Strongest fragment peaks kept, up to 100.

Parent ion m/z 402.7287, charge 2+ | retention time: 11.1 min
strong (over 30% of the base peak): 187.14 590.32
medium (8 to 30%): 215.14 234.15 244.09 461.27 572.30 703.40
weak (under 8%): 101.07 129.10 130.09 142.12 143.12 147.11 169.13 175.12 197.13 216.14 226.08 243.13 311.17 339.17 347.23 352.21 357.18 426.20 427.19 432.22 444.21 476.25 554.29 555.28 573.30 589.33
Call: TIENLSK - 99%
Formula: C34H61N9O13
Explained intensity: 90%
Bonds covered: 6 of 6
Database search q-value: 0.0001
Protein match: Rubrerythrin (MMP0633, Q6LZJ4)
Position in protein: 4-10
Species: Methanococcus maripaludis
Neutral mass: 803.443 Da
Order not shown by the fragments: none
Marked peaks: y1-H2O+ at 129.10, y1-NH3+ at 130.09, y1+ at 147.11, a2+ at 187.14, b2-H2O+ at 197.13, b2+ at 215.14, y2-H2O+ at 216.14, internal EN-H2O at 226.08, y2+ at 234.15, internal IE at 243.13, internal EN at 244.09, internal IEN-H2O at 339.17, y3+ at 347.23, y6++ at 352.21, internal IEN at 357.18, internal ENLS at 444.21, y4+ at 461.27, b5-NH3+ at 554.29, y5-H2O+ at 572.30, y5+ at 590.32, y6+ at 703.40

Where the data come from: The study's record names Nitratidesulfovibrio vulgaris str. Hildenborough and Methanococcus maripaludis S2. Conditions of this sample: treatment: monoculture; material: whole cells; medium: CCMA medium, anaerobic, 37 °C; time: stationary phase. Enzymatic digestion was performed using trypsin. Recorded with HCD fragmentation (instrument: Orbitrap Exploris 480).